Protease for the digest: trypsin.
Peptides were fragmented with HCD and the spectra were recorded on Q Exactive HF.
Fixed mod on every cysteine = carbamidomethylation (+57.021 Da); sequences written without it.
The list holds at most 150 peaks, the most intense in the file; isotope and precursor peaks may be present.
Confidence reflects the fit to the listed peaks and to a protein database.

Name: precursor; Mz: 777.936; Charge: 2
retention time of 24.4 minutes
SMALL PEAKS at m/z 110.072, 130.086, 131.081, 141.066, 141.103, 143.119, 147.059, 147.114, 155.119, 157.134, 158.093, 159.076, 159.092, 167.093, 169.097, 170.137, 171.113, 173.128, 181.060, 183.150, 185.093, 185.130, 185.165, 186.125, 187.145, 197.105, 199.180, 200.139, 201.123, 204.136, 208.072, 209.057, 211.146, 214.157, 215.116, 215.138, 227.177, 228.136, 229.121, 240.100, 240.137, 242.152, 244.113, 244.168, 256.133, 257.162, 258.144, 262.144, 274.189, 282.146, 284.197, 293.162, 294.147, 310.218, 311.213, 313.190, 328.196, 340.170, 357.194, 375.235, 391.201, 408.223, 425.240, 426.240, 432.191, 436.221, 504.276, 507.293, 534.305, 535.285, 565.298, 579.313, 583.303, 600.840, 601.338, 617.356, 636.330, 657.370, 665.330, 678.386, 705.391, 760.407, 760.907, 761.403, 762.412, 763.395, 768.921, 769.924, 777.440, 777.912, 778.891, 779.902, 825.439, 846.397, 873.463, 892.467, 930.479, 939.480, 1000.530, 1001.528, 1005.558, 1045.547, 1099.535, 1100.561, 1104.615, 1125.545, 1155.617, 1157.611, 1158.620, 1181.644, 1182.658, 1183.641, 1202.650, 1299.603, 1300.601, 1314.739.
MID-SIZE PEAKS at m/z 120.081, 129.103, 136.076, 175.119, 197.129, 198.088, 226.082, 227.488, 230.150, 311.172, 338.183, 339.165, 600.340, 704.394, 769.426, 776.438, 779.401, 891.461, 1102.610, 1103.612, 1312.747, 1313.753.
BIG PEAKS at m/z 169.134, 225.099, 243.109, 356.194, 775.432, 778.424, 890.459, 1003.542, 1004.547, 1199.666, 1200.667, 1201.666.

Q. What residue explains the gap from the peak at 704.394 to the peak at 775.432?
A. A difference of 71.038 is observed; it matches alanine (A), residue mass 71.037.

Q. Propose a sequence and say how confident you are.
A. QNLPVLN[Deamidated]ASIETVR
Estimated probability: 0.90

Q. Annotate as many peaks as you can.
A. y1+ (175.119), y2+ (274.189), y3+ (375.235), y4+ (504.276), y5+ (617.356), y6+ (704.394), y7+ (775.432), y8+ (890.459), y9+ (1003.542), y10+ (1102.610), y11+ (1199.666), y11++ (600.340), y12+ (1312.747), b2+ (243.109), b3+ (356.194), y1-NH3+ (158.093), y2-NH3+ (257.162), y11-H2O+ (1181.644), b2-H2O+ (225.099), b2-NH3+ (226.082), b3-H2O+ (338.183), b3-NH3+ (339.165), b4-NH3+ (436.221), b5-H2O+ (534.305), b5-NH3+ (535.285), b7-H2O+ (762.412), b7-NH3+ (763.395), a2+ (215.116), a3+ (328.196), precursor-H2O++ (768.921), internal-AS-CO (131.081), internal-AS-H2O (141.066), internal-AS (159.076), internal-PV-CO (169.134), internal-SI-CO (173.128), internal-LP-CO (183.150), internal-PV (197.129), internal-NL-CO (200.139), internal-SI (201.123), internal-LP (211.146), internal-NL (228.136), internal-LN[Deamidated] (229.121), internal-PVLN[Deamidated] (425.240), internal-PV-CO iso1 (170.137), b2+ iso1 (244.113), b3-NH3+ iso1 (340.170), b3+ iso1 (357.194), internal-PVLN[Deamidated] iso1 (426.240), y11++ iso1 (600.840), y11++ iso2 (601.338), y6+ iso1 (705.391), precursor-H2O++ iso1 (769.426), precursor-H2O++ iso2 (769.924), y7+ iso1 (776.438), y7+ iso2 (777.440), y8+ iso1 (891.461), y8+ iso2 (892.467), y9+ iso1 (1004.547), y9+ iso2 (1005.558), y10+ iso1 (1103.612), y10+ iso2 (1104.615), y11-H2O+ iso1 (1182.658), y11+ iso1 (1200.667), y11+ iso2 (1201.666), y12+ iso1 (1313.753)